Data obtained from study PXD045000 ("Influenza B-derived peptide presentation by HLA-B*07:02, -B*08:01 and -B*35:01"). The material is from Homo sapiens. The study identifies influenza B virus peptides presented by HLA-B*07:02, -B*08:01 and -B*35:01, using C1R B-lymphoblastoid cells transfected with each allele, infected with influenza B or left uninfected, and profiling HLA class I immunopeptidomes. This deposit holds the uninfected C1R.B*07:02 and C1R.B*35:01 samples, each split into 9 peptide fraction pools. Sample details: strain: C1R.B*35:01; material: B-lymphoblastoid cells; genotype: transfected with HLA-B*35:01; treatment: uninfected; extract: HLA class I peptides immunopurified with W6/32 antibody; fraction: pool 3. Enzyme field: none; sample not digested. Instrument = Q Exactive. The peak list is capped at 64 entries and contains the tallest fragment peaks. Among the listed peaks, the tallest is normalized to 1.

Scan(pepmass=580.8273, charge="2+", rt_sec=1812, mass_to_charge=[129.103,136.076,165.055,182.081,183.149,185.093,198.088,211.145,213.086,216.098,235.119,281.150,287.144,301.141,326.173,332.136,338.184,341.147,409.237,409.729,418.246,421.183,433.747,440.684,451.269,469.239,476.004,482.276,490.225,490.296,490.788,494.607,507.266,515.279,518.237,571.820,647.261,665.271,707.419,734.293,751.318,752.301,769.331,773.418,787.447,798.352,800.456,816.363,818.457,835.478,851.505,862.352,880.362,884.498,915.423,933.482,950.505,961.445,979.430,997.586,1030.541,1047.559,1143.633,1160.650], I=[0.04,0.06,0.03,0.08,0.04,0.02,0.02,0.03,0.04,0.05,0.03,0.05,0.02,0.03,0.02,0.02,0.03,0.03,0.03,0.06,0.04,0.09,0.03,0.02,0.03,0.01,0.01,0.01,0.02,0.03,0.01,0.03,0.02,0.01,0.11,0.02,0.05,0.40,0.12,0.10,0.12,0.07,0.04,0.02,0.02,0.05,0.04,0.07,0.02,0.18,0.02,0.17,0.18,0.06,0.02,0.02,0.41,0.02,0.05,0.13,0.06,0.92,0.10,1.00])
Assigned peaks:
182.081	y1 +Y
338.184	y2 +R
451.269	y3 +L
707.419	y5 +KQ
835.478	y6 +Q
418.246	y6++
950.505	y7 +D
1047.559	y8 +P
211.145	b2 +LP
326.173	b3 +D
490.296	b8++
818.457	y6-NH3
409.729	y6-NH3++
933.482	y7-NH3
1030.541	y8-NH3
515.279	y8-H2O++
183.149	a2
571.820	precursor-H2O++
1160.650	precursor
341.147	int PDQ
136.076	imm. Y
Possible peptides:
- LPDQKQLRY (prob. 99%)
Modified residues: none | Formula: C52H85N15O15 | Theoretical neutral mass: 1159.6350 Da | Intensity explained: 57% | Source protein: Interferon regulatory factor 7 (IRF7, Q92985)
Probably co-isolated: HPDAPM[+15.9949]SQVY (2+, m/z 580.76): b2 235.119, y2 281.150, b4 421.183, b5 518.237, b6 665.271, b7 752.301, b8 880.362, b9 979.430